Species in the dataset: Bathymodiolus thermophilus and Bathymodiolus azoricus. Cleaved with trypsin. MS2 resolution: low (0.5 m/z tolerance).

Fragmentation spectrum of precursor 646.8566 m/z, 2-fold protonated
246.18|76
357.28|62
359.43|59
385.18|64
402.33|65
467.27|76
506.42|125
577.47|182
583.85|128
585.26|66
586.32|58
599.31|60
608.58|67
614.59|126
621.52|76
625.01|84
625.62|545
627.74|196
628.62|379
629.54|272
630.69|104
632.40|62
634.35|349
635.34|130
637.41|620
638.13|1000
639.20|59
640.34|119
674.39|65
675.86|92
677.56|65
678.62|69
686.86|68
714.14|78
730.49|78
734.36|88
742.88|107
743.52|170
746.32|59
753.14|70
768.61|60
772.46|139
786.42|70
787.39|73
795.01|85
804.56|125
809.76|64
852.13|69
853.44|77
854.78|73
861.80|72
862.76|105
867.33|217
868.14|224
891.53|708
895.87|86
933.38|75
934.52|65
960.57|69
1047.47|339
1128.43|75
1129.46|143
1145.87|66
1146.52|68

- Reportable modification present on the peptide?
  The answer is no.

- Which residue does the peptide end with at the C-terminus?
  Lysine [K].

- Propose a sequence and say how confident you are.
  {"MNGVSNIAFLVK": "very high"}

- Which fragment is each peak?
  [(359.43, "y3"), (385.18, "b4-NH3"), (402.33, "b4"), (506.42, "y4"), (577.47, "y5"), (585.26, "b6-H2O"), (638.13, "prec-H2O++"), (787.39, "b8"), (804.56, "y7"), (891.53, "y8"), (1047.47, "y10 or b10"), (1129.46, "b11-NH3"), (1146.52, "b11")]

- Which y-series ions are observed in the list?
  y3, y4, y5, y7 and y8.

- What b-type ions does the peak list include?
  b4, b8 and b11.